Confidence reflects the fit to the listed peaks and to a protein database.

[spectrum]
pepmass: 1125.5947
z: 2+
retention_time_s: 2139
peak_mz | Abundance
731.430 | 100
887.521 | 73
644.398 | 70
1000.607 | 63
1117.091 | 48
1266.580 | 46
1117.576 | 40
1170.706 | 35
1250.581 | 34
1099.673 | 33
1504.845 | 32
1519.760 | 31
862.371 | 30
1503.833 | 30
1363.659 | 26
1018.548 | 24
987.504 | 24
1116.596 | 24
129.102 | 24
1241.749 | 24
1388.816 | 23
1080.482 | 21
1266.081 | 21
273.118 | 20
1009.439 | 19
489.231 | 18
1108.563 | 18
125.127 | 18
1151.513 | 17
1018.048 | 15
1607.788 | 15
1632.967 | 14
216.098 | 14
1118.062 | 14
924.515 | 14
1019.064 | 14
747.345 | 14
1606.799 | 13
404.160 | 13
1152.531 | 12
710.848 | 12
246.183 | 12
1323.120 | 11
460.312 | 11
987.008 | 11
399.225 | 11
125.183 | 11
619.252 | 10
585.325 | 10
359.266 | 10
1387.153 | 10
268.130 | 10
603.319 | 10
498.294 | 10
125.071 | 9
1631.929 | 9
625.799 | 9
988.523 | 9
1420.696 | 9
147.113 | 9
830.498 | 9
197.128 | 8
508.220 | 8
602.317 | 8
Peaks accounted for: 147.113 y1, 246.183 y2, 359.266 y3, 460.312 y4, 644.398 y6, 731.430 y7, 830.498 y8, 887.521 y9, 1000.607 y10, 1099.673 y11, 1170.706 y12, 1241.749 y13, 1388.816 y14, 1503.833 y15, 1631.929 y16, 1018.048 y20^2, 216.098 b2, 273.118 b3, 404.160 b4, 619.252 b6, 747.345 b7, 862.371 b8, 1009.439 b9, 1080.482 b10, 1151.513 b11, 1250.581 b12, 625.799 b12^2, 1363.659 b13, 1420.696 b14, 710.848 b14^2, 1519.760 b15, 1606.799 b16, 129.102 y1-H2O, 1116.596 prec-H2O^2, 1117.091 prec-NH3^2, 399.225 internal-PSTL, 498.294 internal-PSTLV, 1018.548 y20^2 isotope, 1504.845 y15 isotope
Proposed peptide: SQGMSQKDFAAVLGVSPSTLVK
Conf.: firm
Calculated mass: 2249.1726 Da; Matched intensity: 72%; Bond coverage: 18 of 21; Protein match: Transcriptional regulator, XRE family (Amuc_1361, B2UKR2); Position in protein: 98-119; Taxon: Akkermansia muciniphila; Order taken from the database: S1-Q2, S5-Q6, P17-S18

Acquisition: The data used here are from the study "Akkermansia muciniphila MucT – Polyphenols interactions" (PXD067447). Source organism: Akkermansia muciniphila ATCC BAA-835. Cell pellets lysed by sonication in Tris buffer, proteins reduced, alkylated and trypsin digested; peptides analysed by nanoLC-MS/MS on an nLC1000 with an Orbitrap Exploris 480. Sample details: strain: MucT (ATCC BAA-835); material: cells; medium: basal medium; treatment: vehicle control; time: 21 h. Digestion: trypsin. MS2 spectra: HCD, acquired on Orbitrap Exploris 480.